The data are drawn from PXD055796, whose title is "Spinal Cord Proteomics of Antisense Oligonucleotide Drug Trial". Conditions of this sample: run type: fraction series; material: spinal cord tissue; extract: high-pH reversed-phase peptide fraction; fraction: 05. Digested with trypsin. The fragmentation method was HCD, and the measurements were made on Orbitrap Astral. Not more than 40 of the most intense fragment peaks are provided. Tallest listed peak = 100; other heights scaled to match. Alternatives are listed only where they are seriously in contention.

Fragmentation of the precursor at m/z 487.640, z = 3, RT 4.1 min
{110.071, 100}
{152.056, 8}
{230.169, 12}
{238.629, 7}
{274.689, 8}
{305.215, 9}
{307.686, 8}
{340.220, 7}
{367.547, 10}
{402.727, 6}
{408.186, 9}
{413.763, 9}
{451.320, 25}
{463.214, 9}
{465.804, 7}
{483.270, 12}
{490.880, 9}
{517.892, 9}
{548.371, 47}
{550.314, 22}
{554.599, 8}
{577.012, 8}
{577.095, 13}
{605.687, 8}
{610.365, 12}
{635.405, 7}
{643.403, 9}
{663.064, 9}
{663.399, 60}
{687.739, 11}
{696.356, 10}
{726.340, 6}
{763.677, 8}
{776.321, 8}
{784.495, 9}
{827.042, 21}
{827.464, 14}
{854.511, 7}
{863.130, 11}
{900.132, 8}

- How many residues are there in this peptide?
  Residues: 8.

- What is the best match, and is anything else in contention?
  [+304.2071]-SASLHLPK[+304.2071] 0.95

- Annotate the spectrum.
  110.071: imm(H)
274.689: y2^2+
305.215: cleaved tag
451.320: y1
548.371: y2
550.314: b3
635.405: a4
663.399: b4

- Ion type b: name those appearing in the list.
  b3 and b4.

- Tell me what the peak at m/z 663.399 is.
  m/z 663.399: b4, the first 4 residues (SASL), charge 1+.

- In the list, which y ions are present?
  y1 and y2.

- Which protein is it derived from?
  Alpha-1-antitrypsin (SERPINA1, P01009), residues 307 to 314.